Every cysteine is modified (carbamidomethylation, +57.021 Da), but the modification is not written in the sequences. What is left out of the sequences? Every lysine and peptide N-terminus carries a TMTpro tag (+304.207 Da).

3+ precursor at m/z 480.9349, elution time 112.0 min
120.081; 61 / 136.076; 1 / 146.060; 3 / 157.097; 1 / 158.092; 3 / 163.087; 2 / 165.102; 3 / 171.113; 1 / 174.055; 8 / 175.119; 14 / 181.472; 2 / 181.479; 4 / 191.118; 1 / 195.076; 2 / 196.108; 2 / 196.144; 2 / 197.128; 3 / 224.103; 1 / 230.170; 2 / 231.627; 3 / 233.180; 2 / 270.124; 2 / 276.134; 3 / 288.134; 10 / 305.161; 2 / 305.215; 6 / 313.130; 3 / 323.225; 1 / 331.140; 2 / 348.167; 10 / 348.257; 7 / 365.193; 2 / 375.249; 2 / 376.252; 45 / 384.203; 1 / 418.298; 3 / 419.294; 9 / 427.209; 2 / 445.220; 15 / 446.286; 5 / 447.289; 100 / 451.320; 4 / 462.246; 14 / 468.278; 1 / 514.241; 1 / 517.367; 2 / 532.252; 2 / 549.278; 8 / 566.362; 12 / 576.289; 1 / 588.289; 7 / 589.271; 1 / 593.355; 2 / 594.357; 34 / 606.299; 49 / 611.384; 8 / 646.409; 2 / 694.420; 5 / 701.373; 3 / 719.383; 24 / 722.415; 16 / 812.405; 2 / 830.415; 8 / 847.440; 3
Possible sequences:
#1 AAFQLGSPW[+3.9949]R (prob. 90%)
PTMs: oxidation to kynurenine on W9 | Formula: C60[13C]7H102N16[15N]2O17 | Error: -1.2 ppm | Cleavages seen: 9 of 9 | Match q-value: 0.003 | Observed mass: 1439.783 Da | Order not shown by the fragments: none
Annotated peaks:
* 120.081 = Imm-F
* 158.092 = y1-NH3
* 171.113 = int(LG)
* 175.119 = y1
* 231.627 = y3^2
* 276.134 = int(FQ)
* 288.134 = int(PW[+3.9949])
* 305.215 = tag ion
* 348.167 = y2-NH3
* 348.257 = a1
* 365.193 = y2
* 376.252 = b1
* 419.294 = a2
* 445.220 = y3-NH3
* 447.289 = b2
* 462.246 = y3
* 532.252 = y4-NH3
* 549.278 = y4
* 566.362 = a3
* 588.289 = y5-H2O
* 589.271 = y5-NH3
* 594.357 = b3
* 606.299 = y5
* 694.420 = a4
* 701.373 = y6-H2O
* 719.383 = y6
* 722.415 = b4
* 830.415 = y7-NH3
* 847.440 = y7

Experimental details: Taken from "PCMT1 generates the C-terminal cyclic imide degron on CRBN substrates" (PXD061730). The study covers Homo sapiens and Mus musculus. Sample details: run type: fraction series; material: hippocampus; tmt channels: wild type and Crbn knockout mice (4 each); fraction: 10. Proteins were subjected to digestion with trypsin. MS2 spectra: HCD, acquired on Orbitrap Eclipse.